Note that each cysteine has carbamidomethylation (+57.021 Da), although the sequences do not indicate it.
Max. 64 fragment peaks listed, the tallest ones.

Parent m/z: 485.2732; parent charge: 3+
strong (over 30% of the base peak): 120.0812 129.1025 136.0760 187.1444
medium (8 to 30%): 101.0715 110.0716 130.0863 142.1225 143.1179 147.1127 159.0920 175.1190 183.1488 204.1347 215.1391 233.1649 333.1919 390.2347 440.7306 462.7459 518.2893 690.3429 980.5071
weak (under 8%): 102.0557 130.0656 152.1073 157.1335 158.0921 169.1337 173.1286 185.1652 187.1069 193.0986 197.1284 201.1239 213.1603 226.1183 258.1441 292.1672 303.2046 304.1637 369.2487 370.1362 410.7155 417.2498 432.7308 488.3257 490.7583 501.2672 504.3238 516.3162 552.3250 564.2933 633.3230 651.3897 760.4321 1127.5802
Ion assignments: imm. F at 120.0812, y1-18 at 129.1025, imm. Y at 136.0760, y7 at 690.3429, y1 at 147.1127, y2 at 204.1347, y1-17 at 130.0863, imm. Q at 101.0715, y5 at 518.2893, y4 at 390.2347, b5 at 651.3897, y5-17 at 501.2672, y3 at 303.2046, y3^2 at 152.1073, int VFLG at 417.2498, y6 at 633.3230, b2 at 292.1672, int LV at 213.1603, int KLVF at 488.3257, b4 at 504.3238, int LV-28 at 185.1652, y2-17 at 187.1069
Leading candidate: YKLVFLGDQSVGK
Reliability: high, 99%
Runners-up: none
Modifications: none
Precursor mass error: +0.1 ppm
Explained intensity: 57%
Backbone bonds with an ion: 10 of 12
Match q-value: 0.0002
Observed mass: 1452.798 Da

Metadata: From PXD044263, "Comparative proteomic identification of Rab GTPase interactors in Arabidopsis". The sample was prepared from Arabidopsis thaliana. Protease: trypsin. Instrument | Q Exactive.